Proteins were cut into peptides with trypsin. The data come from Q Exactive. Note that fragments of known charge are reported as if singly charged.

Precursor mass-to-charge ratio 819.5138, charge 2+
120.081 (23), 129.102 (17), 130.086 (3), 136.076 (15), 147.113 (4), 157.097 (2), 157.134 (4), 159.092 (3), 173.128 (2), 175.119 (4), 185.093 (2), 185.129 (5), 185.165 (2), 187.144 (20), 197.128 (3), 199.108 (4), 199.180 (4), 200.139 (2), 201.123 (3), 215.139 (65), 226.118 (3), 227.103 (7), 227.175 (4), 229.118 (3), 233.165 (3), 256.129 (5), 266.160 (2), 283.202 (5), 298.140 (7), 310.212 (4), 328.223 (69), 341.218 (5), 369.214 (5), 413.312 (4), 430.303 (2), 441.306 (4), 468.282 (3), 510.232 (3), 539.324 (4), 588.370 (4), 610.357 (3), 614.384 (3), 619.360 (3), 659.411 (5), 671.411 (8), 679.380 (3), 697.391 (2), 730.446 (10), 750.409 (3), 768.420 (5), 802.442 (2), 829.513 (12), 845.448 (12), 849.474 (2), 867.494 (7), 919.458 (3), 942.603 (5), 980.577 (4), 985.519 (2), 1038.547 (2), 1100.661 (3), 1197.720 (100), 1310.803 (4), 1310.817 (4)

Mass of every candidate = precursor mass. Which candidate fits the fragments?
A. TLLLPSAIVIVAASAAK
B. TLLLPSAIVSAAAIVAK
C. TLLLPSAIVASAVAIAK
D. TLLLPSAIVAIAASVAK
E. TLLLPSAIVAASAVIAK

E, that is, TLLLPSAIVAASAVIAK. Matches (b and y ions) = 10 for A, 11 for B, 11 for C, 11 for D and 13 for E.

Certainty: near certain, 99%
Labelled peaks: 129.10 -> y1-H2O; 130.09 -> y1-NH3; 147.11 -> y1; 157.10 -> PS-CO internal; 157.13 -> AI-CO internal; 185.09 -> PS internal; 185.13 -> AI internal; 187.14 -> a2; 197.13 -> b2-H2O; 199.18 -> LL-CO internal; 200.14 -> y2-H2O; 201.12 -> y2-NH3; 215.14 -> b2; 227.18 -> LL internal; 256.13 -> PSA internal; 310.21 -> b3-H2O; 328.22 -> b3; 369.21 -> LPSA internal; 413.31 -> a4; 430.30 -> y4; 441.31 -> b4; 468.28 -> PSAIV internal; 588.37 -> y6; 659.41 -> y7; 730.45 -> y8; 829.51 -> y9; 942.60 -> y10; 1100.66 -> y12; 1197.72 -> y13; 1310.80 -> y14